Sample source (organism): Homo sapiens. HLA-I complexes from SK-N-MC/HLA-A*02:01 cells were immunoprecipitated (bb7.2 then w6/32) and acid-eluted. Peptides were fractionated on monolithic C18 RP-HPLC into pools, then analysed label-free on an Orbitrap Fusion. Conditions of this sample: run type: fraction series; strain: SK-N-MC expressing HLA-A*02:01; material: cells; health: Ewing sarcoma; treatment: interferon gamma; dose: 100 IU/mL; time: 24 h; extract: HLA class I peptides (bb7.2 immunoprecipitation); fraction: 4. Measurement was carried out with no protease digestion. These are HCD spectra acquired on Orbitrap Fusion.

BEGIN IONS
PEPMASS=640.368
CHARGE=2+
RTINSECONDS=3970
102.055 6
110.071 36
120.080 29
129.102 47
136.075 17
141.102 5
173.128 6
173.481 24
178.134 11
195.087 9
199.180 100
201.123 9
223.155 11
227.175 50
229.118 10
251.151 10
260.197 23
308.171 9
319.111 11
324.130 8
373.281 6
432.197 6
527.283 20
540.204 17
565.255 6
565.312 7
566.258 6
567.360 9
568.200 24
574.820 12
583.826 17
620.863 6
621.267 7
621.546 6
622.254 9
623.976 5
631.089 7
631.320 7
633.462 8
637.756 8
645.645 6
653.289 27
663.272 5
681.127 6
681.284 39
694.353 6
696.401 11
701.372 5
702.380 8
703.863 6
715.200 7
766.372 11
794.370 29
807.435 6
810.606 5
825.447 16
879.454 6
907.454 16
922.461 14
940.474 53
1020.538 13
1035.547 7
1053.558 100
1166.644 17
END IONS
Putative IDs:
1. ILLDEEGHIKL | weak, 60%
2. ILLDEEGHIKI | weak, 40%
These differ only by I and L, which have the same mass.
Peaks accounted for (first sequence):
y2	260.197
y3	373.281
y5	567.360
y6	696.401
y7	825.447
y8	940.474
y9	1053.558
y9++	527.283
y10	1166.644
y10++	583.826
b2	227.175
b8	907.454
b9	1020.538
b10++	574.820
y7-H2O	807.435
y8-H2O	922.461
y9-H2O	1035.547
a2	199.180
a8	879.454
int GH	195.087
int LD-CO	201.123
int HI-CO	223.155
int LD	229.118
int HI	251.151
int GHI	308.171
int EGH	324.130
imm(E)	102.055
imm(H)	110.071